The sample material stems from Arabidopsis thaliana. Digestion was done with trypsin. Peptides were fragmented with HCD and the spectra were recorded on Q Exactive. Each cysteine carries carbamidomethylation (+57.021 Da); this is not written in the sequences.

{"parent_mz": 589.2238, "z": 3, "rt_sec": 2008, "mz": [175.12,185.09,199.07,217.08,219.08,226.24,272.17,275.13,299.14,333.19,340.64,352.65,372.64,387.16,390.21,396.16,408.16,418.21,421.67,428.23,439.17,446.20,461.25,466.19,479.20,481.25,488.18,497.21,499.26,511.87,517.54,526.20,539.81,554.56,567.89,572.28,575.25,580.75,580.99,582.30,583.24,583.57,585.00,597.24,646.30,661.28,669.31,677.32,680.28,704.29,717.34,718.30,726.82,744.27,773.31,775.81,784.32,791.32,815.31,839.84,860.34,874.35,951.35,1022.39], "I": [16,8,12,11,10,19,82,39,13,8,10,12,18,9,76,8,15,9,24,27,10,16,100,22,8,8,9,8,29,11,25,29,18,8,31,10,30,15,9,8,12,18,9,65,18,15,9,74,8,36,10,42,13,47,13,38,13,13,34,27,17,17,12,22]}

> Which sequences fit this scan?
1. PSNFEESCAM[Oxidation]ASS[Phospho]PR (confident, 98%)

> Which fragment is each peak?
y1 175.12, y2 272.17, y3 439.17, y4 526.20, y5 597.24, y6 744.27, y6^2 372.64, y7 815.31, y7^2 408.16, y8^2 488.18, b2 185.09, b3 299.14, b4 446.20, b5 575.25, b6 704.29, b7 791.32, b8 951.35, b9 1022.39, y4-H3PO4 428.23, y5-H3PO4 499.26, y6-H3PO4 646.30, y6-CH4SO 680.28, y6-CH4SO^2 340.64, y7-H3PO4 717.34, b7-H2O 773.31, a4 418.21, p-CH4SO^3 567.89, internal-ES-H2O 199.07, internal-ES 217.08, internal-AM[Oxidation] 219.08